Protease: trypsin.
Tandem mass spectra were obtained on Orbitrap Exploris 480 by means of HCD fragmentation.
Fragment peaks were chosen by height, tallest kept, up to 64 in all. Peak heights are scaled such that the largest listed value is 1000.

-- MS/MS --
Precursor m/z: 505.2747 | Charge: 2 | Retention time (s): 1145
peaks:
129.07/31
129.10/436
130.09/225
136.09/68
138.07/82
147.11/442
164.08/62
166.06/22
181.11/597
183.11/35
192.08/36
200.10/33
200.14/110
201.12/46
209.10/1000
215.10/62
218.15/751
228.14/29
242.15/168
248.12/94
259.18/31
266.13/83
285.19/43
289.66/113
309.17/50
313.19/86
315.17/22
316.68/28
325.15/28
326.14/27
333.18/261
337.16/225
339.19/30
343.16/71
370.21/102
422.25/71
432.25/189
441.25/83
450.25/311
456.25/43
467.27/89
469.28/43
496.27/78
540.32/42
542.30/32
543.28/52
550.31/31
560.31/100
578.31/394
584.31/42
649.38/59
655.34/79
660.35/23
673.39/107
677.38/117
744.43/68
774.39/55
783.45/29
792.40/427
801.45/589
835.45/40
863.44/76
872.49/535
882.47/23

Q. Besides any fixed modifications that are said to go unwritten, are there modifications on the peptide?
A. Modifications to report: none.

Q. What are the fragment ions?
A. 147.11 is y1; 218.15 is y2; 333.18 is y3; 432.25 is y4; 560.31 is y5; 673.39 is y6; 744.43 is y7; 801.45 is y8; 872.49 is y9; 209.10 is b2; 266.13 is b3; 337.16 is b4; 450.25 is b5; 578.31 is b6; 289.66 is b6++; 677.38 is b7; 339.19 is b7++; 792.40 is b8; 863.44 is b9; 129.10 is y1-H2O; 130.09 is y1-NH3; 200.14 is y2-H2O; 201.12 is y2-NH3; 315.17 is y3-H2O; 542.30 is y5-H2O; 543.28 is y5-NH3; 783.45 is y8-H2O; 248.12 is b3-H2O; 660.35 is b7-NH3; 774.39 is b8-H2O; 181.11 is a2; 309.17 is a4; 422.25 is a5; 550.31 is a6; 649.38 is a7; 835.45 is a9; 496.27 is p-H2O++; 129.07 is internal-AG; 200.10 is internal-AGA; 215.10 is internal-VD; 228.14 is internal-QV; 242.15 is internal-LQ; 313.19 is internal-ALQ; 343.16 is internal-QVD; 370.21 is internal-GALQ; 456.25 is internal-LQVD

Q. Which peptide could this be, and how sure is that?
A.
  HAGALQVDAK (99%)

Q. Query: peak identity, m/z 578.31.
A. The annotation at m/z 578.31 is b6, which stands for the first 6 residues (HAGALQ), charge 1+.

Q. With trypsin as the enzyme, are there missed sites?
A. Zero missed sites.

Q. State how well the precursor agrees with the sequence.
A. Calculated m/z: 505.2749; error: -0.4 ppm.